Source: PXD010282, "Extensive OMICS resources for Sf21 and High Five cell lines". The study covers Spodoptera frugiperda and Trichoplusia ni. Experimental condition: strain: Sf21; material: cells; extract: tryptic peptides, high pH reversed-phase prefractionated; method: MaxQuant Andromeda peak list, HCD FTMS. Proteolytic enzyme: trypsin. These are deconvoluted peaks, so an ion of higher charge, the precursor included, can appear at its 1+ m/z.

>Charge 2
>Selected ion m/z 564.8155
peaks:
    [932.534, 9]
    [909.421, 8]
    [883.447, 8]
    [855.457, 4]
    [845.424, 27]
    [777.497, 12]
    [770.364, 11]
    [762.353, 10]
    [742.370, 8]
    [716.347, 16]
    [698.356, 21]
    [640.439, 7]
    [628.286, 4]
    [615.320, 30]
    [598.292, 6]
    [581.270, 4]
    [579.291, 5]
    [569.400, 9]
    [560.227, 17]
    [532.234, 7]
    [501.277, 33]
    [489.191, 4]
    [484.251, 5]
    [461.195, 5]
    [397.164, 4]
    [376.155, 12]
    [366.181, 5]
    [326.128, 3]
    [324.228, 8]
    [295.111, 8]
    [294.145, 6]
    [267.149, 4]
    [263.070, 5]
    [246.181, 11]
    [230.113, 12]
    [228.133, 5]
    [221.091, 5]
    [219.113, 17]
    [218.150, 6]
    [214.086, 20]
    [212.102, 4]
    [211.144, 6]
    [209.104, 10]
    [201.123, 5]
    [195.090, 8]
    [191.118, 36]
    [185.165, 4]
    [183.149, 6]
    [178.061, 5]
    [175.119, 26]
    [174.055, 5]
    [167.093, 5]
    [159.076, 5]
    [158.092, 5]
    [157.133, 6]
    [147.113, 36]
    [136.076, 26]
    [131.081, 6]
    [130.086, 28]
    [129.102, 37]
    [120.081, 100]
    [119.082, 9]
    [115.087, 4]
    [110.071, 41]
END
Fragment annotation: y1 +K = 147.113, y2 +V = 246.181, y5 +PLL = 569.400, y6 +A = 640.439, y7 +H = 777.497, b2 +YG = 221.091, b4 +MH = 489.191, b5 +A = 560.227, b7 +PL = 770.364, b8 +L = 883.447, y1-H2O = 129.102, y1-NH3 = 130.086, a4 = 461.195, a5 = 532.234, a7 = 742.370, a8 = 855.457, int(PLL) = 324.228, int(GMH) = 326.128, int(GMHA) = 397.164, H immonium = 110.071, Y immonium = 136.076
Suggested sequence: YGMHAPLLVK 0.99
Elemental formula: C53H85N13O12S
Monoisotopic mass: 1127.6161 Da
Precursor error: +0.3 ppm
Explained intensity: 35%
Bonds covered: 7 of 9
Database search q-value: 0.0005